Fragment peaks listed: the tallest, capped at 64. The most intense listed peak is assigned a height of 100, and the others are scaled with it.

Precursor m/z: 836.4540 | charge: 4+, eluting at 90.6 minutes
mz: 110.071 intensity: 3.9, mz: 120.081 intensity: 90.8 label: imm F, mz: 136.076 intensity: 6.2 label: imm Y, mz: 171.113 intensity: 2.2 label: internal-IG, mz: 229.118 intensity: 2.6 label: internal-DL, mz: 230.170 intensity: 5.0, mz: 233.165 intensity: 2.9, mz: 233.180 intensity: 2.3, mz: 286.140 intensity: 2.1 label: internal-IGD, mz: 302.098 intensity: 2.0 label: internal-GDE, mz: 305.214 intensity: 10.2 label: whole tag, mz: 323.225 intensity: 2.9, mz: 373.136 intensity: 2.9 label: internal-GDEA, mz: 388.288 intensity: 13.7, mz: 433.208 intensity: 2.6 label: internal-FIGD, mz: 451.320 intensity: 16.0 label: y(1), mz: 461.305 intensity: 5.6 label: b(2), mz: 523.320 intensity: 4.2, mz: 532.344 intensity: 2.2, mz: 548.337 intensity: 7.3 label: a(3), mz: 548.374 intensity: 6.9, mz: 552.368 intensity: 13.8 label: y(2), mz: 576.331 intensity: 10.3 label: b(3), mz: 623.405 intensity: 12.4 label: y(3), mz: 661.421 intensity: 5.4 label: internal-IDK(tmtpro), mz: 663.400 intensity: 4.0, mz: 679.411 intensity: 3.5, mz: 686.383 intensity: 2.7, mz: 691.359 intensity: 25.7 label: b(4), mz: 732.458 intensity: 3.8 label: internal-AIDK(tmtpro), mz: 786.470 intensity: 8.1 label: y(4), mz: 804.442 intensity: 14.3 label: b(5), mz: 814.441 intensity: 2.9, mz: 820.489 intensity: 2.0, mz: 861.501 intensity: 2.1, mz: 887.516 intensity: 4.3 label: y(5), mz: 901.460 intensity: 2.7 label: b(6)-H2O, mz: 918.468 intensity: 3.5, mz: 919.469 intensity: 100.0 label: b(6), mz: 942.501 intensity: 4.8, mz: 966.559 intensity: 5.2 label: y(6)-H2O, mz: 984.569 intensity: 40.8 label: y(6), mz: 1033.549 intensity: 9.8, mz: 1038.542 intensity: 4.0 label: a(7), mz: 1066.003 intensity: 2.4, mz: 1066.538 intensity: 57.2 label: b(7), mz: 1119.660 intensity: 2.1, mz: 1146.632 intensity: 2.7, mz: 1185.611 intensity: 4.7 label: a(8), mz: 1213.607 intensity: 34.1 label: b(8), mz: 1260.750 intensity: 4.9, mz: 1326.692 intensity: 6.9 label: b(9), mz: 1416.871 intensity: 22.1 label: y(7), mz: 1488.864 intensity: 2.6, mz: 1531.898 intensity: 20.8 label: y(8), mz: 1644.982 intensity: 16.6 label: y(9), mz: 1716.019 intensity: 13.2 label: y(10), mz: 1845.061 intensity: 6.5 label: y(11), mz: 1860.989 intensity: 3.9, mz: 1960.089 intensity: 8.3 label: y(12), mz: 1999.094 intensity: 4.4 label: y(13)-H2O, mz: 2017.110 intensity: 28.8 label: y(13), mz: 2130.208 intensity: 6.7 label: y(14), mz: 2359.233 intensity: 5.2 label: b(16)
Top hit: (tmtpro)-GVDDLDFFIGDEAIDK(tmtpro)PTYATK(tmtpro)
Confidence: high, 99%
Modified residues: a TMTpro tag on the N-terminus, a TMTpro tag on K16 and a TMTpro tag on K22
Molecular formula: C134[13C]21H239N27[15N]6O47
Monoisotopic mass: 3341.7853 Da
Error: +0.5 ppm
Intensity explained: 87%
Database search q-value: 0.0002
Protein: Actin related protein 3B (Actr3b, A0ABK0LJX9)
Residues: 98-119
Order taken from the database: G1-V2

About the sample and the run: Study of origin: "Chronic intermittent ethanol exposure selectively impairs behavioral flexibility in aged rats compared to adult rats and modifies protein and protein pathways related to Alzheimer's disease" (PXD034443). Biological source: Rattus norvegicus. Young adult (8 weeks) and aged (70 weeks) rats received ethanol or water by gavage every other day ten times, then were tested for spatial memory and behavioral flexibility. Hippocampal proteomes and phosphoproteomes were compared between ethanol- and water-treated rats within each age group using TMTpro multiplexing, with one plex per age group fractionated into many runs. Experimental condition: material: hippocampus; time: young adult (8 weeks old at start); tmt mix: ethanol gavage and water gavage rats; fraction: 22. Proteolytic enzyme: trypsin. Instrument: Q Exactive HF.